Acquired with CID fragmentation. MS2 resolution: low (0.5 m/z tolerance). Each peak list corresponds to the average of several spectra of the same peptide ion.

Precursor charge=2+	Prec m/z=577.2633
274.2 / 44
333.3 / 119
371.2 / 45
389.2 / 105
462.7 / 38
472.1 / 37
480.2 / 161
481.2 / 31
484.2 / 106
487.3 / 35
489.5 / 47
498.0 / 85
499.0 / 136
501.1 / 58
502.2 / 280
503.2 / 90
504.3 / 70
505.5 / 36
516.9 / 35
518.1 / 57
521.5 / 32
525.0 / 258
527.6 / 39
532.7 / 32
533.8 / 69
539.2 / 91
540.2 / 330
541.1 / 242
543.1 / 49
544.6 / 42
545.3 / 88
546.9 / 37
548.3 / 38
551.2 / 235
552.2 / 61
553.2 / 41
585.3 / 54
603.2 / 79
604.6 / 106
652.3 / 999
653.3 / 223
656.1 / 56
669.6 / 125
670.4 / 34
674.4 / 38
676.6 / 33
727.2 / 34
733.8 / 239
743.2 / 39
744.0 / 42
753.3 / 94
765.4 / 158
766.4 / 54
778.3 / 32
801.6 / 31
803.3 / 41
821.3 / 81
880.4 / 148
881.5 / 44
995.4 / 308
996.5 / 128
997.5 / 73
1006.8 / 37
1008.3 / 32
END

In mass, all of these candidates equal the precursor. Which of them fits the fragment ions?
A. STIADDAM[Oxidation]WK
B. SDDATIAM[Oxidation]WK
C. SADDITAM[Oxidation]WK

Option C.

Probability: 99%
Fragment matches:
* 274.2 = b3
* 333.3 = y2
* 371.2 = b4-H2O
* 389.2 = b4
* 480.2 = y3
* 481.2 = y3 isotope
* 484.2 = b5-H2O
* 502.2 = b5
* 503.2 = b5 isotope
* 533.8 = y9++
* 551.2 = y4
* 552.2 = y4 isotope
* 585.3 = b6-H2O
* 603.2 = b6
* 652.3 = y5
* 653.3 = y5 isotope
* 674.4 = b7
* 765.4 = y6
* 766.4 = y6 isotope
* 803.3 = b8-H2O
* 821.3 = b8
* 880.4 = y7
* 881.5 = y7 isotope
* 995.4 = y8
* 996.5 = y8 isotope